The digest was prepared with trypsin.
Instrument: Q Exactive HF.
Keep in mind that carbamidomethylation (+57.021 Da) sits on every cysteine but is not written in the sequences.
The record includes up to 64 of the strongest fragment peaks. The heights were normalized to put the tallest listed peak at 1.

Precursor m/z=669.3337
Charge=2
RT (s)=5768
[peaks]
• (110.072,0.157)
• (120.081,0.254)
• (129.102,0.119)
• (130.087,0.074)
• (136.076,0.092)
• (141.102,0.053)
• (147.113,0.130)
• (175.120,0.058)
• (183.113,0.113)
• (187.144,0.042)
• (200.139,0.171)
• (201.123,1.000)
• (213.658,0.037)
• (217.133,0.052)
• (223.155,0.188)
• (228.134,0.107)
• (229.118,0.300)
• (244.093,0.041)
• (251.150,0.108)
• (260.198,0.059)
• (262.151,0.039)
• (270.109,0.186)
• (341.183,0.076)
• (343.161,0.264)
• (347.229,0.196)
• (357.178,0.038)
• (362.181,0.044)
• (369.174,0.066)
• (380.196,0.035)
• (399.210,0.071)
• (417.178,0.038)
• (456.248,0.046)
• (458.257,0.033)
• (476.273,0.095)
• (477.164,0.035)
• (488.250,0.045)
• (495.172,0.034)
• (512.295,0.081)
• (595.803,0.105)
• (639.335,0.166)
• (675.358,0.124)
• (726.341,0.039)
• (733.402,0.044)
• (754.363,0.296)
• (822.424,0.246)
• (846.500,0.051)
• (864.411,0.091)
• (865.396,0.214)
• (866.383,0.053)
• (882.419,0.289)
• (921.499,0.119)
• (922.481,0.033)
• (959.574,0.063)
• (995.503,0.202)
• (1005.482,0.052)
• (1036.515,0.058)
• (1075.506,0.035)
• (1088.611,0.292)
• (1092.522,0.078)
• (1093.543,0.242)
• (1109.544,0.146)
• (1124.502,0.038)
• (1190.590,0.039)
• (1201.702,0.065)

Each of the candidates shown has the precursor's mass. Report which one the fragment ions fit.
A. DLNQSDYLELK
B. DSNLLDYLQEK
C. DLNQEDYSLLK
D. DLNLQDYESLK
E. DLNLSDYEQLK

D, peptide DLNLQDYESLK. b and y ions that find a matching peak: 6 for A, 1 for B, 6 for C, 12 for D and 8 for E.

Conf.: firm
What each peak is:
129.10 y1-H2O
130.09 y1-NH3
136.08 Y immonium
147.11 y1
200.14 int(LN-CO)
201.12 a2
228.13 int(LN)
229.12 b2
244.09 int(QD)
260.20 y2
343.16 b3
347.23 y3
357.18 int(LQD)
369.17 y6-NH3^2
456.25 b4
458.26 y4-H2O
476.27 y4
495.17 int(DYES)
639.34 y5
754.36 y6
864.41 y7-H2O
865.40 y7-NH3
882.42 y7
995.50 y8
1092.52 y9-NH3
1109.54 y9
Looks chimeric with: HIEIIVSQMLR (2+), giving y1 175.12, b2 251.15, b3 380.20, y6 733.40, y8 959.57, y9 1088.61, y10 1201.70